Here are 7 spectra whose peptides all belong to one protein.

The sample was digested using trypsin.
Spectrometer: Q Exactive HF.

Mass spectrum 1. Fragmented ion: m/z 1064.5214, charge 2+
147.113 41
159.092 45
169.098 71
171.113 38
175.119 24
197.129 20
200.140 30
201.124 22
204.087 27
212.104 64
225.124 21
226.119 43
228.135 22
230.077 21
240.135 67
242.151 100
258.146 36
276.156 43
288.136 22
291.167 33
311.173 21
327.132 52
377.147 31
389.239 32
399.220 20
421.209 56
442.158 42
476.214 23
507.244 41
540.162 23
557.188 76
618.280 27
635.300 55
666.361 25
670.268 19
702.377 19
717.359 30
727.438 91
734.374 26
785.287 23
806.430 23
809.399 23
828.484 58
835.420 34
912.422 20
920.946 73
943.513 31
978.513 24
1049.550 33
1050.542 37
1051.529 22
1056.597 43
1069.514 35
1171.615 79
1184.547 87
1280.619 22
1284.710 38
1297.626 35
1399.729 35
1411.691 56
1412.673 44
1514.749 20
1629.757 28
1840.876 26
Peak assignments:
- y1, 147.113
- b2-NH3, 225.124
- b2, 242.151
- y3, 291.167
- int. FDN, 377.147
- int. FDNV, 476.214
- y5, 507.244
- b5, 618.280
- y6, 635.300
- b6, 717.359
- y7, 734.374
- y8, 835.420
- y10, 1069.514
- y11, 1184.547
- y12-NH3, 1280.619
- y12, 1297.626
- y13, 1411.691
Sequences that fit:
#1 LQFDNVNIDSFTVQTDGSK | confident, 99%

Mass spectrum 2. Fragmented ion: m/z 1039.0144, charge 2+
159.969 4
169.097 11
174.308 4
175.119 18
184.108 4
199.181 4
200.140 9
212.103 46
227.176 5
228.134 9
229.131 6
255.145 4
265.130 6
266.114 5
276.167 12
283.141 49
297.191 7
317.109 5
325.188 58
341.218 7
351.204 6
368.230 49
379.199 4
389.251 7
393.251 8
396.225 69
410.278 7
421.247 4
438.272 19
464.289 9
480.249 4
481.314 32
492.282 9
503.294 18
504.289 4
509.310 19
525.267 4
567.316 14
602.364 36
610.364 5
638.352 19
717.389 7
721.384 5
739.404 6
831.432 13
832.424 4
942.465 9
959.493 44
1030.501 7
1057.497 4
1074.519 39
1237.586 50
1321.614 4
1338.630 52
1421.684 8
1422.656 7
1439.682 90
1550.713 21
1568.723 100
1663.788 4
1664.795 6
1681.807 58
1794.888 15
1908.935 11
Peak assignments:
- b2, 169.097
- y1, 175.119
- int. PN-CO, 184.108
- int. LL-CO, 199.181
- int. NL-CO, 200.140
- int. PN, 212.103
- int. LL, 227.176
- int. NL, 228.134
- a3, 255.145
- b3-H2O, 265.130
- b3-NH3, 266.114
- y2, 276.167
- b3, 283.141
- int. PNL, 325.188
- int. NLL, 341.218
- a4, 368.230
- b4-NH3, 379.199
- y3, 389.251
- b4, 396.225
- int. PNLL, 438.272
- a5, 481.314
- b5-NH3, 492.282
- y4, 503.294
- b5, 509.310
- int. PNLLE, 567.316
- y5, 602.364
- b6, 638.352
- y6, 717.389
- b7-H2O, 721.384
- b7, 739.404
- y7, 831.432
- y8-NH3, 942.465
- y8, 959.493
- prec-NH3++, 1030.501
- y9-NH3, 1057.497
- y9, 1074.519
- y10, 1237.586
- y11-NH3, 1321.614
- y11, 1338.630
- y12-NH3, 1422.656
- y12, 1439.682
- y13-H2O, 1550.713
- y13, 1568.723
- y14-H2O, 1663.788
- y14-H2O isotope, 1664.795
- y14, 1681.807
- y15, 1794.888
- y16, 1908.935
Sequences that fit:
#1 APNLLETTYDQNDVNLTR | confident, 99%

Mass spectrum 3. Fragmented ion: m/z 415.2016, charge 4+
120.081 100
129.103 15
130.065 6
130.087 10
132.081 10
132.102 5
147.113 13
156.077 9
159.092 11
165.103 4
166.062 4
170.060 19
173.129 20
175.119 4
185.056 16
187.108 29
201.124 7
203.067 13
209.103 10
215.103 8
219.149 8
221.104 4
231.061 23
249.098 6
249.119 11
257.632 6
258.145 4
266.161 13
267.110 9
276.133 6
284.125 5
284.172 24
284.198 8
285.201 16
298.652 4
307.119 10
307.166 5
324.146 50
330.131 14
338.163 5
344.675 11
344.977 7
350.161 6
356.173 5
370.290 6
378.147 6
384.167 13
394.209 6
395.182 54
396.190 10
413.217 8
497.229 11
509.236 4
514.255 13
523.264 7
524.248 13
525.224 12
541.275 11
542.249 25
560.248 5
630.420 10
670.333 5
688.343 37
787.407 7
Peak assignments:
- Imm-F, 120.081
- y1-H2O, 129.103
- y1-NH3, 130.087
- y1, 147.113
- Imm-W, 159.092
- int. VD-CO, 187.108
- int. DD-CO, 203.067
- int. HA, 209.103
- int. VD, 215.103
- int. DD, 231.061
- int. EH-H2O, 249.098
- y2-H2O, 266.161
- int. EH, 267.110
- int. FQ, 276.133
- y2, 284.172
- b2, 324.146
- int. VDD, 330.131
- y5++, 344.675
- int. HAF, 356.173
- y6++, 394.209
- b3, 395.182
- y3-NH3, 396.190
- y3, 413.217
- y8++, 509.236
- a4, 514.255
- y4-H2O, 523.264
- y4, 541.275
- b4, 542.249
- y5-H2O, 670.333
- y5, 688.343
- y6, 787.407
Sequences that fit:
#1 WHAFVDDVFQEHK | confident, 99%

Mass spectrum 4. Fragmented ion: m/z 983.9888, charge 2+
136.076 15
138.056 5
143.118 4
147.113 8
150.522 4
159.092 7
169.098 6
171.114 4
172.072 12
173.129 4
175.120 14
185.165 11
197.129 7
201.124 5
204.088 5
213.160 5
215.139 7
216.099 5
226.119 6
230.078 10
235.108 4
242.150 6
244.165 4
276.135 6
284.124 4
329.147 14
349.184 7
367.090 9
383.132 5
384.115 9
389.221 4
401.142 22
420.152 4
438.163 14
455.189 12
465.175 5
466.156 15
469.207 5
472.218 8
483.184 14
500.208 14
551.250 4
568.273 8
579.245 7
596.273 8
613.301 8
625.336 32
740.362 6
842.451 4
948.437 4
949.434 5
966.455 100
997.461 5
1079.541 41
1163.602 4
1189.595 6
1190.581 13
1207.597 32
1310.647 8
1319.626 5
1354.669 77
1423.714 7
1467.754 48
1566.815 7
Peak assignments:
- Imm-Y, 136.076
- b2, 172.072
- int. LS-CO, 173.129
- y1, 175.120
- int. VI-CO, 185.165
- int. LS, 201.124
- int. VI, 213.160
- int. ND, 230.078
- int. QL, 242.150
- int. FQ, 276.135
- int. NDV, 329.147
- y3, 349.184
- b4-H2O, 383.132
- b4-NH3, 384.115
- int. IFQ, 389.221
- b4, 401.142
- a5, 472.218
- b5-NH3, 483.184
- b5, 500.208
- b6-NH3, 596.273
- b6, 613.301
- y5, 625.336
- y6, 740.362
- y8-H2O, 948.437
- y8-NH3, 949.434
- y8, 966.455
- y9, 1079.541
- y10-H2O, 1189.595
- y10-NH3, 1190.581
- y10, 1207.597
- y11, 1354.669
- y12, 1467.754
- y13, 1566.815
Sequences that fit:
#1 GNNDVIFQLPEDYLSSR | confident, 99%

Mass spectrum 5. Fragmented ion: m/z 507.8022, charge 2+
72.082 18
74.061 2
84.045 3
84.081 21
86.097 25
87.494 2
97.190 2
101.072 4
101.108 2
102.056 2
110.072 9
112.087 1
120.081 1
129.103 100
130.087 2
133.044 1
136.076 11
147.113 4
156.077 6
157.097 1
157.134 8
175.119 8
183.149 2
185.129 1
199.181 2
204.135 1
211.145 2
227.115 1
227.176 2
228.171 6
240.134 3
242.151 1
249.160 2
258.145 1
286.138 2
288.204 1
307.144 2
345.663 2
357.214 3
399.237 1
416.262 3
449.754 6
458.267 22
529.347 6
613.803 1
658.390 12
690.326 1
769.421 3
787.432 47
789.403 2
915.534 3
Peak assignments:
- Imm-V, 72.082
- Imm-E-H2O, 84.045
- Imm-K-NH3, 84.081
- Imm-L/I, 86.097
- Imm-Q, 101.072
- Imm-K, 101.108
- Imm-E, 102.056
- Imm-R-NH3, 112.087
- y1, 175.119
- b2-NH3, 211.145
- b2, 228.171
- int. KE-H2O, 240.134
- int. IQ, 242.151
- int. KE, 258.145
- y2, 288.204
- b3, 357.214
- y3-NH3, 399.237
- y3, 416.262
- y7-NH3++, 449.754
- y7++, 458.267
- y4, 529.347
- y5, 658.390
- y6-H2O, 769.421
- y6, 787.432
- y7, 915.534
Sequences that fit:
#1 VKEEIQIR | confident, 99%

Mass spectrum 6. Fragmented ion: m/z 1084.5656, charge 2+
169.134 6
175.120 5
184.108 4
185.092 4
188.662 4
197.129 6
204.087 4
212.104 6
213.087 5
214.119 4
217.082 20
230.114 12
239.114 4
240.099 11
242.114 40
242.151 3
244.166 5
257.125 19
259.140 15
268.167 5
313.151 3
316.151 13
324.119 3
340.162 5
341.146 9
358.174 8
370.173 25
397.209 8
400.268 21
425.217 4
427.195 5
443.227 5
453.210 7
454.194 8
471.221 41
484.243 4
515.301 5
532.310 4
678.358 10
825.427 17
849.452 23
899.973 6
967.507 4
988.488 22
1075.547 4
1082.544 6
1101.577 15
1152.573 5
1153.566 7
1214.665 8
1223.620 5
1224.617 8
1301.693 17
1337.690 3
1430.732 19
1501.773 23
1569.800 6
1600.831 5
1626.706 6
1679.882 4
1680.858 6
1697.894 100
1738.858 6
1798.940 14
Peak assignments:
- int. PV-CO, 169.134
- int. PV, 197.129
- int. QT-H2O, 212.104
- a2, 214.119
- int. ES, 217.082
- int. QT, 230.114
- b2, 242.114
- y2, 244.166
- int. QQ, 257.125
- int. PVA, 268.167
- int. QQT-H2O, 340.162
- int. QQT, 358.174
- b3, 370.173
- int. PVAE, 397.209
- y3, 400.268
- a4, 443.227
- b4-H2O, 453.210
- b4-NH3, 454.194
- b4, 471.221
- int. PVAES, 484.243
- y5, 678.358
- y6, 825.427
- y14++, 849.452
- y15++, 899.973
- y7, 988.488
- prec-H2O++, 1075.547
- y8, 1101.577
- y9, 1214.665
- y10, 1301.693
- y11, 1430.732
- y12, 1501.773
- y13, 1600.831
- y14-H2O, 1679.882
- y14-NH3, 1680.858
- y14, 1697.894
- y15, 1798.940
Sequences that fit:
#1 (+42.01)-AQQTPVAESLLYFYDRPK | confident, 99%

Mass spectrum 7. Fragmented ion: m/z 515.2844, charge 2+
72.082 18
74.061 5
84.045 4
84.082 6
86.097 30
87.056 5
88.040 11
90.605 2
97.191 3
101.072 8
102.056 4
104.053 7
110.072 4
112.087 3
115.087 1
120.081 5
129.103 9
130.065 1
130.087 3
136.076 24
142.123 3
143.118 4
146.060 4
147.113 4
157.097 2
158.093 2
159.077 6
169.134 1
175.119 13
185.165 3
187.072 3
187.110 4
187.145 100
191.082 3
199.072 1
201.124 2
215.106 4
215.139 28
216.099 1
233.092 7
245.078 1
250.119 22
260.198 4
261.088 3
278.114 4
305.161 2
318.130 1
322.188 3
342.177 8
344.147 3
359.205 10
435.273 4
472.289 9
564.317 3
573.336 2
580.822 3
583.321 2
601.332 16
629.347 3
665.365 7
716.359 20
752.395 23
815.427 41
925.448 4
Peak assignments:
- Imm-V, 72.082
- a1, 74.061
- Imm-E-H2O, 84.045
- Imm-L/I, 86.097
- Imm-D, 88.040
- Imm-E, 102.056
- Imm-R-NH3, 112.087
- y1-NH3, 158.093
- y1, 175.119
- a2, 187.145
- b2, 215.139
- int. DE, 245.078
- y3-NH3, 342.177
- int. VDE, 344.147
- y3, 359.205
- y4, 472.289
- y5-H2O, 583.321
- y5, 601.332
- y6, 716.359
- y7, 815.427
Sequences that fit:
#1 TIVDELPSR | confident, 99%
Apparently also in the isolation window: NYSTELFR (2+), giving b2 278.114, y2 322.188, y3 435.273, y4 564.317, y5 665.365, y6 752.395

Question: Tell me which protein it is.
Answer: Pro-phenoloxidase 2 (PPO2, C0LV92, Locusta migratoria).

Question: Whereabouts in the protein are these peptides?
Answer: AQQTPVAESLLYFYDRPK (2-19), GNNDVIFQLPEDYLSSR (27-43), TIVDELPSR (46-54), VKEEIQIR (58-65), WHAFVDDVFQEHK (407-419), LQFDNVNIDSFTVQTDGSK (430-448), APNLLETTYDQNDVNLTR (449-466).

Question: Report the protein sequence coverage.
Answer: They account for 102 of the protein's 691 residues (15%).